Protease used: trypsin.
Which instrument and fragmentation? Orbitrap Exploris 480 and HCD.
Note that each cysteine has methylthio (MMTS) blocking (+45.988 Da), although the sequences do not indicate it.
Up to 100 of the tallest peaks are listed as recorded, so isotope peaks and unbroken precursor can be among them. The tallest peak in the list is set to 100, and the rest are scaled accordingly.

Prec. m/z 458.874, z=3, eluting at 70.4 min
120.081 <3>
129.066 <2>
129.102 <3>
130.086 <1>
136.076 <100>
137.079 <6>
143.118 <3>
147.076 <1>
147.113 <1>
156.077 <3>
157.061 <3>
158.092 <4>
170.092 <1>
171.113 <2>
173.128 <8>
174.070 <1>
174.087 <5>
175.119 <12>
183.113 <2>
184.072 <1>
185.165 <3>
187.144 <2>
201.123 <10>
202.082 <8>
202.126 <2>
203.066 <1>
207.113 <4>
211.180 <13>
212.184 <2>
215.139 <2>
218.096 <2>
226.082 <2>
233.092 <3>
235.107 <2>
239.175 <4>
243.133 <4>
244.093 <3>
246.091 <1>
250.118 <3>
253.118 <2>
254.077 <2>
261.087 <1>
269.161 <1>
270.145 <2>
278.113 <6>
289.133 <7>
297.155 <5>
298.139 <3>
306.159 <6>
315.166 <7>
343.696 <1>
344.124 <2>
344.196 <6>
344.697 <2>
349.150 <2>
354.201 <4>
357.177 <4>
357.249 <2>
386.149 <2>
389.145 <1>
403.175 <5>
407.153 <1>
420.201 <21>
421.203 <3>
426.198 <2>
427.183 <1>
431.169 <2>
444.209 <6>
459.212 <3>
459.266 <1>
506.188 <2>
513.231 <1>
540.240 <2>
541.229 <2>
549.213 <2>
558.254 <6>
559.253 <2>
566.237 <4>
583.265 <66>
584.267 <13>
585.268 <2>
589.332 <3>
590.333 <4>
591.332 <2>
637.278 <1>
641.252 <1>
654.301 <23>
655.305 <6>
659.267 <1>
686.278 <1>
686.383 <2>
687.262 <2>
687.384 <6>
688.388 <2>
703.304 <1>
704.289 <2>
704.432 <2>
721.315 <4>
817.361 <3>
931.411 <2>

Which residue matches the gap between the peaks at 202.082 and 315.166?
They sit 113.084 apart, and that matches leucine or isoleucine (L/I) (residue mass 113.084).

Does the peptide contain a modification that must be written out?
No, nothing to report.

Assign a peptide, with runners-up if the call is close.
NSLENYAYNMR (99%)

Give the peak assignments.
175.119 is y1, 306.159 is y2, 420.201 is y3, 583.265 is y4, 654.301 is y5, 817.361 is y6, 931.411 is y7, 202.082 is b2, 315.166 is b3, 444.209 is b4, 558.254 is b5, 721.315 is b6, 158.092 is y1-NH3, 289.133 is y2-NH3, 403.175 is y3-NH3, 566.237 is y4-NH3, 637.278 is y5-NH3, 184.072 is b2-H2O, 297.155 is b3-H2O, 298.139 is b3-NH3, 426.198 is b4-H2O, 427.183 is b4-NH3, 540.240 is b5-H2O, 541.229 is b5-NH3, 703.304 is b6-H2O, 704.289 is b6-NH3, 174.087 is a2, 173.128 is internal-SL-CO, 183.113 is internal-SL-H2O, 201.123 is internal-SL, 207.113 is internal-YA-CO, 215.139 is internal-LE-CO, 218.096 is internal-NM-CO, 226.082 is internal-EN-H2O, 235.107 is internal-YA, 243.133 is internal-LE, 244.093 is internal-EN, 246.091 is internal-NM, 250.118 is internal-NY-CO, 278.113 is internal-NY, 349.150 is internal-NYA, 357.177 is internal-LEN, 389.145 is internal-ENY-H2O, 407.153 is internal-ENY, 136.076 is immonium Y, 137.079 is immonium Y isotope, 202.126 is internal-SL isotope, 421.203 is y3 isotope, 559.253 is b5 isotope, 584.267 is y4 isotope, 585.268 is y4 2nd isotope, 655.305 is y5 isotope

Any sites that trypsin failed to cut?
None were missed.

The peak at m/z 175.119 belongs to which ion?
For m/z 175.119, the assignment is y1: the last residue (R), charge 1+.

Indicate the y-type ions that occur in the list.
y1, y2, y3, y4, y5, y6 and y7.